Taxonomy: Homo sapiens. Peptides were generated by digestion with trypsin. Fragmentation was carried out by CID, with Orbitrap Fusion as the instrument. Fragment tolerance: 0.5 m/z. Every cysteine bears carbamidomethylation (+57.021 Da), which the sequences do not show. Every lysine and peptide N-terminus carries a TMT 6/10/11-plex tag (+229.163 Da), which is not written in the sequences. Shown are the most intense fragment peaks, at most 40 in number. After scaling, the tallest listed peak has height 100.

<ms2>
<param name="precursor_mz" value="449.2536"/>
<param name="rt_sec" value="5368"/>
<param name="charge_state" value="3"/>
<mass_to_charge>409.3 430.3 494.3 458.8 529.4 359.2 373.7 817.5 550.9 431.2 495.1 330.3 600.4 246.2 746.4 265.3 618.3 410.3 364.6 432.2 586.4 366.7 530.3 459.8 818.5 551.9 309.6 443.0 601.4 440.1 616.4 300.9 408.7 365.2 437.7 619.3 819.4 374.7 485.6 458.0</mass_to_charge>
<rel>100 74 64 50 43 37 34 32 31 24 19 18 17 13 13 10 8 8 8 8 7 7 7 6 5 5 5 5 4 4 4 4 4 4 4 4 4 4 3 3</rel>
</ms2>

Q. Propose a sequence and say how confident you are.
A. AMGEQAVALAR
Match confidence: 99%

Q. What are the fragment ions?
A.
* 246.2 = y2
* 265.3 = y5(2+)
* 300.9 = y6(2+)
* 359.2 = y3
* 373.7 = b5(2+)
* 409.3 = b6(2+)
* 430.3 = y4
* 431.2 = y4 13C
* 458.8 = b7(2+)
* 494.3 = b8(2+)
* 529.4 = y5
* 530.3 = y5 13C
* 550.9 = b9(2+)
* 586.4 = b10(2+)
* 600.4 = y6
* 601.4 = y6 13C
* 618.3 = b4
* 619.3 = b4 13C
* 746.4 = b5
* 817.5 = b6
* 818.5 = b6 13C

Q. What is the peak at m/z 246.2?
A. Assignment for m/z 246.2: y2, i.e. the last 2 residues (AR), charge 1+.

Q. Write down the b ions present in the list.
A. b4, b5, b6, b7, b8, b9 and b10.

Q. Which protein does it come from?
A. Propionyl-CoA carboxylase alpha chain, mitochondrial (PCCA, P05165), residues 315 to 325.